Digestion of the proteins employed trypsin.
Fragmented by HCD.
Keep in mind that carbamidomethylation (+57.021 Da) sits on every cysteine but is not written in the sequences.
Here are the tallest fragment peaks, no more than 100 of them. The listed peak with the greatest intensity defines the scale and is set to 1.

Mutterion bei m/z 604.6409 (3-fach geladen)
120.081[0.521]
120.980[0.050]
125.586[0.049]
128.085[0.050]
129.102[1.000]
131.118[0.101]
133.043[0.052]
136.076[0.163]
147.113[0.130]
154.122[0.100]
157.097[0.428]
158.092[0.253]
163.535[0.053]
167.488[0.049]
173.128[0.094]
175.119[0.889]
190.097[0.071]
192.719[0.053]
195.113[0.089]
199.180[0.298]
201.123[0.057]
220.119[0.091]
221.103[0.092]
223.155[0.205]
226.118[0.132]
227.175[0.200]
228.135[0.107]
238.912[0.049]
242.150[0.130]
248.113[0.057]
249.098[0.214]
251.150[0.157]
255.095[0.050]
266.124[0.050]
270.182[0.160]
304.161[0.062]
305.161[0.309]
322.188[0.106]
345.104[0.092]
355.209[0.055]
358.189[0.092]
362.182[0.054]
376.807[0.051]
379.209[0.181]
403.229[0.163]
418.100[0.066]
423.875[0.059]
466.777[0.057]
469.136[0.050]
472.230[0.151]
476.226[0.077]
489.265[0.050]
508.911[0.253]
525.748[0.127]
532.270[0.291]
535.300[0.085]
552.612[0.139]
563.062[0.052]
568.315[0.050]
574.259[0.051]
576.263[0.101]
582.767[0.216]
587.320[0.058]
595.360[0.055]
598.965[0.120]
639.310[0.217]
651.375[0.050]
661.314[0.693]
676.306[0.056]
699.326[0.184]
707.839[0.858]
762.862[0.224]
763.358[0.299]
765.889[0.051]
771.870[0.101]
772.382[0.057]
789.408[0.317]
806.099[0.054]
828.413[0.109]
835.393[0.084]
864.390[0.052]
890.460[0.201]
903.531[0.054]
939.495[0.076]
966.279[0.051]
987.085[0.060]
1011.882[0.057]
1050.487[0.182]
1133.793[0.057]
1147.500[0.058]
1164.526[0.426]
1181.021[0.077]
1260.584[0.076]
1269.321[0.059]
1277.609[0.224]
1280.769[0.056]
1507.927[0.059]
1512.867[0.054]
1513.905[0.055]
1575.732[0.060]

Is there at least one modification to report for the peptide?
Yes. To report: carbamylation on the N-terminus.

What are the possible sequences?
(carb)-LLQHLNCTKEEVER
Certainty: very strong
Could also be: -

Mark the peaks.
175.119 [y1] | 304.161 [y2] | 403.229 [y3] | 532.270 [y4] | 661.314 [y5] | 789.408 [y6] | 890.460 [y7] | 1050.487 [y8] | 525.748 [y8^2+] | 1164.526 [y9] | 582.767 [y9^2+] | 1277.609 [y10] | 639.310 [y10^2+] | 707.839 [y11^2+] | 472.230 [y11^3+] | 771.870 [y12^2+] | 828.413 [y13^2+] | 552.612 [y13^3+] | 157.097 [b1] | 270.182 [b2] | 535.300 [b4] | 158.092 [y1-NH3] | 772.382 [y6-NH3] | 1147.500 [y9-NH3] | 574.259 [y9-NH3^2+] | 1260.584 [y10-NH3] | 699.326 [y11-NH3^2+] | 762.862 [y12-H2O^2+] | 763.358 [y12-NH3^2+] | 129.102 [a1] | 598.965 [parent-NH3^3+] | 223.155 [internal-HL-CO] | 228.135 [internal-LN] | 242.150 [internal-LQ] | 251.150 [internal-HL] | 266.124 [internal-QH] | 379.209 [internal-LQH] | 133.043 [immonium C(cam)]